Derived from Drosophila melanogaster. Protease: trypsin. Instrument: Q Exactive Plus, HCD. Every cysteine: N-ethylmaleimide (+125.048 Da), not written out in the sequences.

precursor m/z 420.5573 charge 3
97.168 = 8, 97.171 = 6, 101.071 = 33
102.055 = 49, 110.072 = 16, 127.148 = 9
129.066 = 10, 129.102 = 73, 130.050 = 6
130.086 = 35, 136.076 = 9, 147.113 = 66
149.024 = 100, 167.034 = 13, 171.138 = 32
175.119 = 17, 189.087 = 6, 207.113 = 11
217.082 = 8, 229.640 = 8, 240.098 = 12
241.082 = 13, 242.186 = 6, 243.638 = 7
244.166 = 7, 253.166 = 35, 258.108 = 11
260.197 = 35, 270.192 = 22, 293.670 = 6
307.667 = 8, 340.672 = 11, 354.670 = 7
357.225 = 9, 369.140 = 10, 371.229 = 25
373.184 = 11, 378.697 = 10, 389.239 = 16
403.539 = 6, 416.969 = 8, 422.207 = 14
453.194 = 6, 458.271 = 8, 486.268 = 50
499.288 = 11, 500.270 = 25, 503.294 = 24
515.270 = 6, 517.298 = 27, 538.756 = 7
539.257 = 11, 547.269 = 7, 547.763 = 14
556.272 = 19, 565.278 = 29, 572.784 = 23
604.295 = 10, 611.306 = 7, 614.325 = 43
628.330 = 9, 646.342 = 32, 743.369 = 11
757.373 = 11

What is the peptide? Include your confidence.
IRSEQEQELK, 99%

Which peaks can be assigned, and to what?
- y_1, 147.113
- y_2, 260.197
- y_3, 389.239
- y_4, 517.298
- y_5, 646.342
- b_2, 270.192
- b_3, 357.225
- b_4, 486.268
- b_4++, 243.638
- b_5, 614.325
- b_5++, 307.667
- b_6, 743.369
- y_1-H2O, 129.102
- y_1-NH3, 130.086
- y_2-H2O, 242.186
- y_3-H2O, 371.229
- y_4-H2O, 499.288
- y_4-NH3, 500.270
- y_5-H2O, 628.330
- y_6-NH3, 757.373
- y_6-H2O++, 378.697
- y_9-NH3++, 565.278
- b_2-NH3, 253.166
- a_4, 458.271
- internal-SE-CO, 189.087
- internal-SE, 217.082
- internal-EQ-H2O, 240.098
- internal-EQ, 258.108
- internal-RSE, 373.184
- imm(Q), 101.071
- imm(E), 102.055

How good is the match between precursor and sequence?
The theoretical value, m/z 420.5579, yields a relative error of -1.3 ppm.

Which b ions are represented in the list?
b2, b3, b4, b5 and b6.

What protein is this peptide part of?
Sterile20-like kinase, isoform B (Slik, Q9W179), residues 1013 to 1022; the same sequence is also encoded elsewhere (other genes: 1).